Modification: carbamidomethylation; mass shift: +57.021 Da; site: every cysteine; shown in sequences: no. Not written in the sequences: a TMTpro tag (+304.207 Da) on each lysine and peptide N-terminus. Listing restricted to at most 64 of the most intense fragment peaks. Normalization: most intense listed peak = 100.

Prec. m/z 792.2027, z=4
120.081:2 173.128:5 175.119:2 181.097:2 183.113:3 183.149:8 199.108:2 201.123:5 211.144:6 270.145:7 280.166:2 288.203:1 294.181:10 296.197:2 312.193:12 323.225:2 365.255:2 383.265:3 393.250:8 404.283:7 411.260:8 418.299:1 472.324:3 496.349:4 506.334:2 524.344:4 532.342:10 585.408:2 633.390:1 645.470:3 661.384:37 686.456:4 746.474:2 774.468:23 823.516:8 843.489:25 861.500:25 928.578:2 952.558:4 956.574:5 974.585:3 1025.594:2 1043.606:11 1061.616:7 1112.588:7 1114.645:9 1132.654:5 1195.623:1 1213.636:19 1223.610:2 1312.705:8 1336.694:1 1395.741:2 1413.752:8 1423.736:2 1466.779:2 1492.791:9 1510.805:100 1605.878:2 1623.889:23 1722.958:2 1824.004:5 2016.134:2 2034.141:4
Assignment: VQELSLSAPLTVLPTVTCEHTIAILR 99%
Mods: only the fixed ones | Matched intensity: 90% | Bond coverage: 23 of 25 | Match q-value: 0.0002 | Protein: Cystathionine beta-synthase (Cbs, P32232) | Neutral mass: 3164.782 Da | Order taken from the database: P9-L10, A23-I24
What each peak is: int. LS-CO = 173.128; y1 = 175.119; int. PT-H2O = 181.097; int. LS-H2O = 183.113; int. PL-CO = 183.149; int. PT = 199.108; int. LS = 201.123; int. PL = 211.144; y2 = 288.203; int. PLT-H2O = 294.181; int. PLT = 312.193; b1 = 404.283; int. PLTV = 411.260; y4 = 472.324; int. PLTVL = 524.344; b2 = 532.342; y5 = 585.408; a3 = 633.390; b3 = 661.384; y6 = 686.456; a4 = 746.474; b4 = 774.468; y7 = 823.516; b5-H2O = 843.489; b5 = 861.500; y8 = 952.558; b6-H2O = 956.574; b6 = 974.585; b7-H2O = 1043.606; b7 = 1061.616; y9 = 1112.588; b8-H2O = 1114.645; b8 = 1132.654; y10-H2O = 1195.623; y10 = 1213.636; y11 = 1312.705; y12-H2O = 1395.741; y12 = 1413.752; y13-H2O = 1492.791; y13 = 1510.805; y14-H2O = 1605.878; y14 = 1623.889; y15 = 1722.958; y16 = 1824.004; y18-H2O = 2016.134; y18 = 2034.141

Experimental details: The sample was prepared from Rattus norvegicus. Experimental condition: material: hippocampus; time: young adult (8 weeks old at start); tmt mix: ethanol gavage and water gavage rats; fraction: 13. Digestion was done with trypsin. Acquisition was done on Q Exactive HF.